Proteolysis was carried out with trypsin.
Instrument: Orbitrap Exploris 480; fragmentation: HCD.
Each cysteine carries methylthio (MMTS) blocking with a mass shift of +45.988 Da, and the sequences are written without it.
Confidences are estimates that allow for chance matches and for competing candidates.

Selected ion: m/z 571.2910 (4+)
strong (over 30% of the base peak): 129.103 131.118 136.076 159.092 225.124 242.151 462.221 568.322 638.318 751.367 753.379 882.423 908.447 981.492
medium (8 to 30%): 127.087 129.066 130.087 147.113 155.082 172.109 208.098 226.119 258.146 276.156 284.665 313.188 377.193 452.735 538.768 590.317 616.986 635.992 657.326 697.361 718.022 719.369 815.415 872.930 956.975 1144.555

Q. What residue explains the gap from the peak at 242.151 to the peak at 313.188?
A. The observed gap, 71.037, agrees with the residue mass of alanine (A), 71.037.

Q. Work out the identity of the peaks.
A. int(GP-CO) 127.09, int(AG) 129.07, y1-H2O 129.10, y1-NH3 130.09, imm Y 136.08, y1 147.11, int(GP) 155.08, b2-NH3 225.12, int(AGP) 226.12, b2 242.15, y2-H2O 258.15, y2 276.16, b3 313.19, y6++ 377.19, y4 462.22, y5 590.32, y16+++ 638.32, y17+++ 657.33, y12-CH4SO++ 719.37, y12++ 751.37, y6 753.38, y13++ 815.42, y14++ 872.93, y7 882.42, y15++ 908.45, y16++ 956.98, y8 981.49, y9 1144.56

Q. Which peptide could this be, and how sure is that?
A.
#1 IQAGPADKPM[Oxidation]IYVEYKGEEK 0.99

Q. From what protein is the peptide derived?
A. Heat shock 70 kDa protein 1 (HSP70-1, P22953), residues 97 to 116; the same sequence is also encoded elsewhere (other genes: 1).

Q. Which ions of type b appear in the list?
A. b2 and b3.

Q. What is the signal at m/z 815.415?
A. At m/z 815.415 the ion is y13++, which denotes the last 13 residues (KPMIYVEYKGEEK), charge 2+.

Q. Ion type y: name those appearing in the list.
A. y1, y2, y4, y5, y6, y7, y8, y9, y12, y13, y14, y15, y16 and y17.